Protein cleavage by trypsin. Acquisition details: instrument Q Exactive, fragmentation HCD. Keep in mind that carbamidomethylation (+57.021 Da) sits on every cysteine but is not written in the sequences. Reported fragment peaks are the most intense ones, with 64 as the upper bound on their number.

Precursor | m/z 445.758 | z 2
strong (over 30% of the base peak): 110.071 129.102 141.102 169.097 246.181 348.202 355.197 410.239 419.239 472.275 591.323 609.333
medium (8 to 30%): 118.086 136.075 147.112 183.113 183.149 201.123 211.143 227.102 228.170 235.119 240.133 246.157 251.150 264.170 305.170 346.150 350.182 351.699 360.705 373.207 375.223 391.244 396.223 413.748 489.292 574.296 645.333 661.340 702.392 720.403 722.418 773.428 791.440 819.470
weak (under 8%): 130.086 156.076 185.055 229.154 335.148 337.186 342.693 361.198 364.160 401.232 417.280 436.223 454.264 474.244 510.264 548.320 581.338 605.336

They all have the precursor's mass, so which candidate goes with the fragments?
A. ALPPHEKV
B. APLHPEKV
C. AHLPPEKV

Which one? B, APLHPEKV. Matches among the b and y ions: 9 for A, 13 for B and 9 for C.

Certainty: confident
Fragment matches:
118.086	y1
246.181	y2
375.223	y3
472.275	y4
609.333	y5
305.170	y5^2
722.418	y6
819.470	y7
410.239	y7^2
169.097	b2
419.239	b4
645.333	b6
773.428	b7
228.170	y2-H2O
229.154	y2-NH3
454.264	y4-H2O
591.323	y5-H2O
264.170	b3-H2O
401.232	b4-H2O
141.102	a2
391.244	a4
183.149	internal PL-CO
211.143	internal PL
227.102	internal PE
235.119	internal HP
251.150	internal LH
337.186	internal PEK-H2O
346.150	internal HPE-H2O
348.202	internal PLH
355.197	internal PEK
364.160	internal HPE
574.296	internal PLHPE
702.392	internal PLHPEK
110.071	imm H